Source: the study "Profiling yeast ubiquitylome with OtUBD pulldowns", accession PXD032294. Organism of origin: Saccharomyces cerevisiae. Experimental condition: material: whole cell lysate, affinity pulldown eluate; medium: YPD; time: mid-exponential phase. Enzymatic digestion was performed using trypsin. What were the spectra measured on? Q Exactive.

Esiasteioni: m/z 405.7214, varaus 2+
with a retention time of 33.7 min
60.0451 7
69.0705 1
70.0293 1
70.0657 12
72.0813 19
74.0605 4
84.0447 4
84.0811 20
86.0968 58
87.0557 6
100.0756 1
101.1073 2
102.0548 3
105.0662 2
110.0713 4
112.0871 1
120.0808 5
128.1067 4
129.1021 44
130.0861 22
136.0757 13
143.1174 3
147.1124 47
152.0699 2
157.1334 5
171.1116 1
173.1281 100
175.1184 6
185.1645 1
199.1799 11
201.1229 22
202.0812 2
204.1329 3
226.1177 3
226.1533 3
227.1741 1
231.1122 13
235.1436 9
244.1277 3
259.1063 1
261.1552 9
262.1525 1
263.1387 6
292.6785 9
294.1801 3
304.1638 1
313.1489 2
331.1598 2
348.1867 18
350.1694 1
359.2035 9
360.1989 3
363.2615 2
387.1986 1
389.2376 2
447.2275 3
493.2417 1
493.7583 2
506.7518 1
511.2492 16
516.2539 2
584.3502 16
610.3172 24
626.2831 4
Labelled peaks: 173.1281 (a2), 86.0968 (immonium L/I), 147.1124 (y1), 129.1021 (y1-18), 610.3172 (y5), 201.1229 (b2), 130.0861 (y1-17), 84.0811 (immonium K-17), 72.0813 (immonium V), 348.1867 (y3), 511.2492 (y4), 136.0757 (immonium Y), 235.1436 (VY-28 internal), 261.1552 (y2), 60.0451 (a1), 87.0557 (immonium N), 263.1387 (VY internal), 244.1277 (y2-17), 331.1598 (y3-17), 101.1073 (immonium K), 202.0812 (SN internal), 493.2417 (y4-18), 350.1694 (VYS internal)
Ranking:
#1 SIVYSNK 0.99
PTMs: none
Calculated mass: 809.4283 Da
Error: -0.1 ppm
Share of listed intensity explained: 74%
Backbone bonds with an ion: 5 of 6
Protein match: Bud site selection protein 4 (BUD4, P47136)
Protein positions: 367-373
Protein's organism: Saccharomyces cerevisiae
Residues the ladder does not order: S1-I2